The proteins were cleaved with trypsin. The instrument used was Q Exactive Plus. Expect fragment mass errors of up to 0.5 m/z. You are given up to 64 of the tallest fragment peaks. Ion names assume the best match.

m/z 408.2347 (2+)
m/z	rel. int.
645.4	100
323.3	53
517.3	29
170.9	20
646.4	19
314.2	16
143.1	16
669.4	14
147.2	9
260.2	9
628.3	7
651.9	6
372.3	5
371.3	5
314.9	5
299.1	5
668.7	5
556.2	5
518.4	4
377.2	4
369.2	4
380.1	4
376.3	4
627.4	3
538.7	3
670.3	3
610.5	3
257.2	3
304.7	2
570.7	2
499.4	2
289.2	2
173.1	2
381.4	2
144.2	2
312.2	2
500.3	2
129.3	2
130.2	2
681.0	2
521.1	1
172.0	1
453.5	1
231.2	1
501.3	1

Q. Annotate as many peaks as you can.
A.
mz,ion
147.2,y1
260.2,y2
517.3,y4
645.4,y5
323.3,y5²⁺
299.1,b3
556.2,b5
669.4,b6
371.3,y3-H2O
499.4,y4-H2O
627.4,y5-H2O
628.3,y5-NH3
314.2,y5-H2O²⁺
143.1,a2
518.4,y4 13C
646.4,y5 13C
670.3,b6 13C

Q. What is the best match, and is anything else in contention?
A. GIQQEIK - good, 95%

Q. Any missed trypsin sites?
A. No.